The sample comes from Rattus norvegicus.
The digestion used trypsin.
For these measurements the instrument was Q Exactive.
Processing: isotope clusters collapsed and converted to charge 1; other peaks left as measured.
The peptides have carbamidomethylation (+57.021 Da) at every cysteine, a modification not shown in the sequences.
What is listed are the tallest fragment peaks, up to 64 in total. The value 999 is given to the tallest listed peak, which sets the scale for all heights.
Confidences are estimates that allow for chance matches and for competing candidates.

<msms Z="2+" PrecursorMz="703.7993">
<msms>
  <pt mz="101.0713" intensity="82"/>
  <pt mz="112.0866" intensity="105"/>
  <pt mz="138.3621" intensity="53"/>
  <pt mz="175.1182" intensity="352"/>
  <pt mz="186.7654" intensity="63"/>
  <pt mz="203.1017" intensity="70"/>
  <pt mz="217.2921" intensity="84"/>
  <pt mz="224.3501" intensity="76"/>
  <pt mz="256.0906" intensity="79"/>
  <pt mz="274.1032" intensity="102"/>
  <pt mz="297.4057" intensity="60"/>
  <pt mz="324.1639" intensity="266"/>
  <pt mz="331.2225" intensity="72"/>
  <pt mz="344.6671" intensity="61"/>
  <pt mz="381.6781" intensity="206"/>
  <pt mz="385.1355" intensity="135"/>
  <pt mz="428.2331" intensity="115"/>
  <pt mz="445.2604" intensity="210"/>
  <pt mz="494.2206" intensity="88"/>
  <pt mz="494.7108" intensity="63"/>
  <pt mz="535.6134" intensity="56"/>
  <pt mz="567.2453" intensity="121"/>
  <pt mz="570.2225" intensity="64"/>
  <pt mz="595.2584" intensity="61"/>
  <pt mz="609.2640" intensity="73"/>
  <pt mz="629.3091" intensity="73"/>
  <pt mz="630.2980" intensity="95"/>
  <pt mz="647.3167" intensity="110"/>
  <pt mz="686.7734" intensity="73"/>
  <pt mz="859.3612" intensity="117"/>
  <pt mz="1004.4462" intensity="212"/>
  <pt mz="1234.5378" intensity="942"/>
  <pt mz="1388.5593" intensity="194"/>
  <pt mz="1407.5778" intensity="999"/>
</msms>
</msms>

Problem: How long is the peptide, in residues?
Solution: 12 residues long.

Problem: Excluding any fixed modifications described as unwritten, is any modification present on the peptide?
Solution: Modifications to report: none.

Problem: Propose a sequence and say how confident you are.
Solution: GDTEQNDSDNRR
Estimated confidence: 99%

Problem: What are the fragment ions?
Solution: 101.07 imm(Q); 112.09 imm(R-17); 175.12 y(1); 256.09 b(3)-18; 274.10 b(3); 331.22 y(2); 381.68 y(6)(2+); 385.14 b(4)-18; 428.23 y(3)-17; 445.26 y(3); 494.22 y(8)-17(2+); 567.25 y(9)(2+); 609.26 y(10)-17(2+); 629.31 y(5)-18; 630.30 y(5)-17; 647.32 y(5); 859.36 y(7)-17; 1004.45 y(8); 1234.54 y(10)